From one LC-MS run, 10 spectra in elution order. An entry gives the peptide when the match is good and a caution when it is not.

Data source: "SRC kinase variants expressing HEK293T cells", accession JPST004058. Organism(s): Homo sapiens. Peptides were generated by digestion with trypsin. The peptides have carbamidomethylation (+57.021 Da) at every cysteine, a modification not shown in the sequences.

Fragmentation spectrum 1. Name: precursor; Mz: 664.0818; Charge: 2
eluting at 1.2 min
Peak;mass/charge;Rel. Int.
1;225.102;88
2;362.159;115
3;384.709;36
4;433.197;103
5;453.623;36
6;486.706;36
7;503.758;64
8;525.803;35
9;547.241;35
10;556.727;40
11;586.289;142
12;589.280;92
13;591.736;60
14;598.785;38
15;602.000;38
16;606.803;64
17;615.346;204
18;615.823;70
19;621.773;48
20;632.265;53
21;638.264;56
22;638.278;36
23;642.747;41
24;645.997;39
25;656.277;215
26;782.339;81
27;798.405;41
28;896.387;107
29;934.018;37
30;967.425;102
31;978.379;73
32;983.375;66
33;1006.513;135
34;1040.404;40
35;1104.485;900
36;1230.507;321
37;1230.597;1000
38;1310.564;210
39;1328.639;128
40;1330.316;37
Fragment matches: none
Candidates, best first: unidentified

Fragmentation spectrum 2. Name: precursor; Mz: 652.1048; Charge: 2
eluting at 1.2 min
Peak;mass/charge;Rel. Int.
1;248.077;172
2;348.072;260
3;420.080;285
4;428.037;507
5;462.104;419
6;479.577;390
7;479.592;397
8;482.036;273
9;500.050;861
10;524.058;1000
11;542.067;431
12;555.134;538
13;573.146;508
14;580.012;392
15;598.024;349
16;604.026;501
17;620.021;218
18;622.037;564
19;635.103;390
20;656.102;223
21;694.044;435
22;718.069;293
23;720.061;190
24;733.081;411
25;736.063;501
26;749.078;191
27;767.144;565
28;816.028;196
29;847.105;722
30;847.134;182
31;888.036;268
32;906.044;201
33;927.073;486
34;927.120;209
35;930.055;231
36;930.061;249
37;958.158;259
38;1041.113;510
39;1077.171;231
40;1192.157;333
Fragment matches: none
Candidates, best first: no reliable match

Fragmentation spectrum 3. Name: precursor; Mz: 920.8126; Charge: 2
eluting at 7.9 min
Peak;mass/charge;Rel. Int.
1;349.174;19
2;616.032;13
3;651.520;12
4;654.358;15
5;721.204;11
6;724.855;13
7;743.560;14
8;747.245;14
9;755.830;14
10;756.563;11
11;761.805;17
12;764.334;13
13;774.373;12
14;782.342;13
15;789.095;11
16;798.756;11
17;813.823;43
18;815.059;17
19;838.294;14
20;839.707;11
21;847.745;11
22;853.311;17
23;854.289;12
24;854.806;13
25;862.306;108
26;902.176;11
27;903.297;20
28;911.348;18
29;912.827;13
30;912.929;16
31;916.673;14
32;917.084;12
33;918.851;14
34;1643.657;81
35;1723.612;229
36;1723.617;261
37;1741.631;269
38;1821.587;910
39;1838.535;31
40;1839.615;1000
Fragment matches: none
Candidates, best first: none found

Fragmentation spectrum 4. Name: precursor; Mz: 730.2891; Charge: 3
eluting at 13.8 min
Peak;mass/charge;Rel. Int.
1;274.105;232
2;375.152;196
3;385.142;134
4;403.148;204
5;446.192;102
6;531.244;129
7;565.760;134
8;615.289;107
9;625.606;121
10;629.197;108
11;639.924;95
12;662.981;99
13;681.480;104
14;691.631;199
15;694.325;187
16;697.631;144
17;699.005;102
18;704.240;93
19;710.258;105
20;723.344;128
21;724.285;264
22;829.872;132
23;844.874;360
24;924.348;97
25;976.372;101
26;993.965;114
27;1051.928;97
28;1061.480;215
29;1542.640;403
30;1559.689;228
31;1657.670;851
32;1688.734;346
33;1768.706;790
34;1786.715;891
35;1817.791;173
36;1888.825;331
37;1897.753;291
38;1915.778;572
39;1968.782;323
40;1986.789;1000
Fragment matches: none
Candidates, best first: unknown

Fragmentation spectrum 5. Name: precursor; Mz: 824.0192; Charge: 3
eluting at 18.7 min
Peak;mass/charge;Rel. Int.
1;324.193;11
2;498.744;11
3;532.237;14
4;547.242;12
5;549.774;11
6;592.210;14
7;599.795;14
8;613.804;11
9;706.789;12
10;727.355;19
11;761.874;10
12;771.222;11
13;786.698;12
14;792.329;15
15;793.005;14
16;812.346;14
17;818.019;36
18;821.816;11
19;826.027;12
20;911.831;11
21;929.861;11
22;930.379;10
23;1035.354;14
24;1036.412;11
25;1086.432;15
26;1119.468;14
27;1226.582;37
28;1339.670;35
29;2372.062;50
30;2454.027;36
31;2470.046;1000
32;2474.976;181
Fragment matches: none
Candidates, best first: not identified

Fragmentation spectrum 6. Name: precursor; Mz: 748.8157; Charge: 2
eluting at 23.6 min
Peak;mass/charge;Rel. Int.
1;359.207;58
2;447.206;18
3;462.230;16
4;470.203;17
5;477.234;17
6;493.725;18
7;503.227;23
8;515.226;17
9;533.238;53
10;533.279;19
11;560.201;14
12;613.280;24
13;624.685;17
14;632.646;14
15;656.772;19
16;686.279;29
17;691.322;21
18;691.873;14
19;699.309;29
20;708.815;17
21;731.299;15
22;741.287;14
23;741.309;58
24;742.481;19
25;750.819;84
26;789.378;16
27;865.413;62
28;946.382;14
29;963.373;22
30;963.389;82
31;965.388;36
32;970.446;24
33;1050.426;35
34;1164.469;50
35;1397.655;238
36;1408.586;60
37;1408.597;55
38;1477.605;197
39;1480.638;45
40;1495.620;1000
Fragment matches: none
Candidates, best first: no peptide assigned

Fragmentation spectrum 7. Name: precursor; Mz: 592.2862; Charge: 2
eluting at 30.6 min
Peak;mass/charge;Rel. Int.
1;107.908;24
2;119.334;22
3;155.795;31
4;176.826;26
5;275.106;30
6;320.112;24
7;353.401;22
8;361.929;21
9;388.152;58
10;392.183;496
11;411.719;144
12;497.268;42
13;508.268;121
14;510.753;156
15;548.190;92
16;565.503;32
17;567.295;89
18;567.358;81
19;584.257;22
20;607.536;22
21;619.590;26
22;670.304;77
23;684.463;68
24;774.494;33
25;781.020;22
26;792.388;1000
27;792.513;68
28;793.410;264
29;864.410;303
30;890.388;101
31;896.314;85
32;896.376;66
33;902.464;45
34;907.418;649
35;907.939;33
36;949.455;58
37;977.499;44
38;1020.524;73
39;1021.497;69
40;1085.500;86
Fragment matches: none
Candidates, best first: none found

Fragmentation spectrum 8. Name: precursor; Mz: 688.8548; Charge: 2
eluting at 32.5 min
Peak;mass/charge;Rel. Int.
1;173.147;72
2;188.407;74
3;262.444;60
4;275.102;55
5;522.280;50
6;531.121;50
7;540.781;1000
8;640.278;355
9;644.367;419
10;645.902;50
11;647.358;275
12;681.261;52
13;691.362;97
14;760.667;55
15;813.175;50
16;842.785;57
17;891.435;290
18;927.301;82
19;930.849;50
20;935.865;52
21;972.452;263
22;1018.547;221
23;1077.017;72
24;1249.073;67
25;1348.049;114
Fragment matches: 644.367: y5+, 275.102: b2+
Candidates, best first:
1. (-17.03)-QYSKGVSQMPLR - speculative

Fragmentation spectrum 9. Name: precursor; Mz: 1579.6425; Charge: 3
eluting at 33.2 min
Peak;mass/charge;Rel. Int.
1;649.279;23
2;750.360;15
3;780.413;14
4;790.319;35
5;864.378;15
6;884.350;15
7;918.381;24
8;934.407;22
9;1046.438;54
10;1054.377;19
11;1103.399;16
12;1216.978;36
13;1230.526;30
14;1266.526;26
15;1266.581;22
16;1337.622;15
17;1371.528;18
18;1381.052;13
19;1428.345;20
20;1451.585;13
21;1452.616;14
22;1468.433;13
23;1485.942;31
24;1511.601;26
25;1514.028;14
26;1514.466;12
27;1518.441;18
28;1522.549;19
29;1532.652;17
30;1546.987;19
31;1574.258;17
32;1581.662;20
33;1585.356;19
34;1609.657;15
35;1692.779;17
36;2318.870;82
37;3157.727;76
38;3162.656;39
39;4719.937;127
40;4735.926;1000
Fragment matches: none
Candidates, best first: no peptide assigned

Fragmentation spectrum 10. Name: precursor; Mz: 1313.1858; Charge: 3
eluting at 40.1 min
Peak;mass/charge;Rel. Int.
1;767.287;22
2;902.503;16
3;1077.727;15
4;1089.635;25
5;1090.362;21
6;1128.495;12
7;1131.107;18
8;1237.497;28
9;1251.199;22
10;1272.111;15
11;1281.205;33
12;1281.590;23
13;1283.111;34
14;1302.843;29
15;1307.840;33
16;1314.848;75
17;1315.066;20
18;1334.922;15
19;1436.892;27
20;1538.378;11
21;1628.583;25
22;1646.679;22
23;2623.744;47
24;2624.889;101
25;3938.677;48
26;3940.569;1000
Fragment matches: 2624.889: b22+
Candidates, best first:
1. (-17.03)-QCS(+79.97)TVDGPCTQSCEDSDLDCFVIDNNGFILIS(+79.97)K - speculative
2. (-17.03)-QCSTVDGPCTQSCEDS(+79.97)DLDCFVIDNNGFILIS(+79.97)K - speculative
3. (-17.03)-QCSTVDGPCTQS(+79.97)CEDSDLDCFVIDNNGFILIS(+79.97)K - speculative
4. (-17.03)-QCST(+79.97)VDGPCTQSCEDSDLDCFVIDNNGFILIS(+79.97)K - speculative
Localization is not certain.